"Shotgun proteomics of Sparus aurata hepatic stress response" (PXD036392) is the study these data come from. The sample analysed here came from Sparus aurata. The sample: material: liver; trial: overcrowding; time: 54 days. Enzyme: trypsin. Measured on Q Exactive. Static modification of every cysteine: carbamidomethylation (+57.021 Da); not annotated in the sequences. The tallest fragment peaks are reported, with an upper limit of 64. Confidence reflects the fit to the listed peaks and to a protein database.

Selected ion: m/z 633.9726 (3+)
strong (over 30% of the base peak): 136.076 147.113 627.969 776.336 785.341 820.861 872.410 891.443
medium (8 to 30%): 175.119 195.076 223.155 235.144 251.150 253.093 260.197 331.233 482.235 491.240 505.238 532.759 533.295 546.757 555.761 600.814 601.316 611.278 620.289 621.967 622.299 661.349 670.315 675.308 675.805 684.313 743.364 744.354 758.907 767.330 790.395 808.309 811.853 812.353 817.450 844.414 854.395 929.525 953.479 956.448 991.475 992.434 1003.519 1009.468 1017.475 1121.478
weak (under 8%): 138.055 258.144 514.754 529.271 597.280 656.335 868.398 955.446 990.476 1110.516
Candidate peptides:
1) EADRLASEHTEQSDAIK (99%)
Elemental formula: C77H126N24O32
Protein match: Spectrin beta chain (SPTBN1, A0A671WI59)
Protein positions: 1046-1062
Precursor neutral mass: 1898.896 Da
Order not fixed by the main ion series: E1-A6, S13-D14
Identified fragments:
y1	147.113
y2	260.197
y3	331.233
y5	533.295
y6	661.349
y7	790.395
y8	891.443
y9^2	514.754
b6	656.335
b7	743.364
b8	872.410
b9	1009.468
b9^2	505.238
b10	1110.516
b10^2	555.761
b11^2	620.289
b12^2	684.313
b14^2	785.341
b15^2	820.861
y5-18^2	258.144
b8-18	854.395
b9-17	992.434
b10-18^2	546.757
b11-18^2	611.278
b12-18^2	675.308
b12-17^2	675.805
b14-18^2	776.336
b15-18^2	811.853
b15-17^2	812.353
b16-18^2	868.398
a8	844.414
precursor-18^3	627.969